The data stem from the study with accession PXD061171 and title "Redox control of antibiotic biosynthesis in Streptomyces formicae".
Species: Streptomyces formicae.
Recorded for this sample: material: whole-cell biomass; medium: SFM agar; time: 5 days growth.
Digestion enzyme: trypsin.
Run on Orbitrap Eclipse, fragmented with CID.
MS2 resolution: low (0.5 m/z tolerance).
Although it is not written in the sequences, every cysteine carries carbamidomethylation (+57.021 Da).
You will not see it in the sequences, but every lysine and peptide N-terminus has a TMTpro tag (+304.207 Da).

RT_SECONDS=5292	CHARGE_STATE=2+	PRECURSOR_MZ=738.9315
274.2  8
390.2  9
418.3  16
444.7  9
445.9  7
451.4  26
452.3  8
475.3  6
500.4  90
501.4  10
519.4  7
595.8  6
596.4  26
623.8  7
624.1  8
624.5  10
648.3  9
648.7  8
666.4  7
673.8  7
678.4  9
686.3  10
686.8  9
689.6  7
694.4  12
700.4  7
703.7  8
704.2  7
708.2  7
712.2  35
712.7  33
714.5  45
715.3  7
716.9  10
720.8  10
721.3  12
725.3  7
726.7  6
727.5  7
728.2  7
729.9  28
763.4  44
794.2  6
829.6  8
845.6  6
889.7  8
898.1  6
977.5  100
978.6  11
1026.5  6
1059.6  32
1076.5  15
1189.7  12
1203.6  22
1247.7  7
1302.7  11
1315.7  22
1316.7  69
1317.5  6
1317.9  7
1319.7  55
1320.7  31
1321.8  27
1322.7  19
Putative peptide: LTEDVDVLLR 99%
Molecular formula: C59[13C]7H114N14[15N]2O21
Explained intensity: 40%
Bond coverage: 8 of 9
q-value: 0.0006
Protein's organism: Streptomyces formicae
Precursor neutral mass: 1475.848 Da
Order taken from the database: V5-D6
Assignments: 390.2 is a1, 418.3 is b1, 500.4 is y4, 519.4 is b2, 648.3 is b3, 714.5 is y6, 729.9 is prec-H2O++, 763.4 is b4, 829.6 is y7, 977.5 is b6, 978.6 is b6 isotope, 1059.6 is y9, 1076.5 is b7, 1189.7 is b8, 1302.7 is b9